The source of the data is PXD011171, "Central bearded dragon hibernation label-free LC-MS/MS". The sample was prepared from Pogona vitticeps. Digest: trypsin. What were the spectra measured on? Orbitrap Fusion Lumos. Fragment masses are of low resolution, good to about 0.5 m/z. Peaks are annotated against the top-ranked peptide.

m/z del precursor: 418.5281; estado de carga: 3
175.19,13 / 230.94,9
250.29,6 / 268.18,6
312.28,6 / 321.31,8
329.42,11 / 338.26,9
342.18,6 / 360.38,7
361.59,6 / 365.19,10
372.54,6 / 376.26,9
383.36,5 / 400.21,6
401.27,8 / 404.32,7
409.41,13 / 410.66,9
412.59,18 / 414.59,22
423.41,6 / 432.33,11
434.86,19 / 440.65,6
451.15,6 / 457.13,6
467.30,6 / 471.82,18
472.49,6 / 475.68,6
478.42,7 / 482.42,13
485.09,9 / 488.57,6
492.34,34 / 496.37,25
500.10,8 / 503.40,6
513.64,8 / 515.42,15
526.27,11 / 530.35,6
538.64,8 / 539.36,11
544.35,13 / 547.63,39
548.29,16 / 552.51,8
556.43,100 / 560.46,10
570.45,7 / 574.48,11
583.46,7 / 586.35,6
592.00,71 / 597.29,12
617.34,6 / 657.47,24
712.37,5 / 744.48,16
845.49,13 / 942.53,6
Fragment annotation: 175.19: y1 +R; 338.26: y2 +Y; 597.29: y4 +QM; 712.37: y5 +D; 434.86: y6(2+) +R; 492.34: y7(2+) +D; 556.43: y8(2+) +Q; 592.00: y9(2+) +A; 657.47: b6; 329.42: b6(2+); 412.59: p-18(3+)
Ranking: {"AAQDRDQMYR": "99%"}
Mods: none | Chemical formula: C50H80N18O18S | Precursor error: +0.5 ppm | Backbone bonds with an ion: 8 of 9 | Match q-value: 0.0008 | Source protein: Transformer-2 protein homolog beta (TRA2B, A0A6J0TA67) | Position in protein: 266-275 | Residues whose order the peaks leave open: Q7-M8